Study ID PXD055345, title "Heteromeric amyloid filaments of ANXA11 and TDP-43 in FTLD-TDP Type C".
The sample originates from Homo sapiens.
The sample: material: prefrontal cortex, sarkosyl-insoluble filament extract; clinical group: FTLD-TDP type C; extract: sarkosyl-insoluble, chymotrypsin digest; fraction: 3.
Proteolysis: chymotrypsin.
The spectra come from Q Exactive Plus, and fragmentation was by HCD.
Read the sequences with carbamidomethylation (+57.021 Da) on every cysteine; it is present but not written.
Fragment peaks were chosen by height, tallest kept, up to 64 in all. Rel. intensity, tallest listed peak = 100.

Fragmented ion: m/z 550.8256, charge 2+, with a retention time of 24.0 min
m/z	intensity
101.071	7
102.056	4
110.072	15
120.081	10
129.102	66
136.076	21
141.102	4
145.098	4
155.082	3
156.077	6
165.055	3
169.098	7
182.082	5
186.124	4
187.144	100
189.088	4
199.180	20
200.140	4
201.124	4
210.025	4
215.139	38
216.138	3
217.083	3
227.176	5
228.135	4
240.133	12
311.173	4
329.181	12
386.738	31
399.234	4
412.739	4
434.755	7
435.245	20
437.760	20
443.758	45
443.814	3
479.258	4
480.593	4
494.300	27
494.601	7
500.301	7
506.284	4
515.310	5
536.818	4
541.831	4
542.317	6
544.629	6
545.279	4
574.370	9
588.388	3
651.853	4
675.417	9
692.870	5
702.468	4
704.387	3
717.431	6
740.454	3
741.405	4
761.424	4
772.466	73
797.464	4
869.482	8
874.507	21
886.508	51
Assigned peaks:
m/z 187.144: a2
m/z 200.140: internal IN-CO
m/z 215.139: b2
m/z 228.135: internal IN
m/z 311.173: b3-H2O
m/z 329.181: b3
m/z 386.738: y7^2
m/z 399.234: b7^2
m/z 434.755: y8-H2O^2
m/z 435.245: y8-NH3^2
m/z 443.758: y8^2
m/z 500.301: y9^2
m/z 588.388: y5
m/z 675.417: y6
m/z 772.466: y7
m/z 797.464: b7
m/z 869.482: y8-NH3
m/z 886.508: y8
Hits:
1) TINPSKRITA	99%
Modified residues: none; Mass error: +1.5 ppm; Bond coverage: 6 of 9; Protein's organism: Homo sapiens; Order not fixed by the main ion series: K6-R7, I8-A10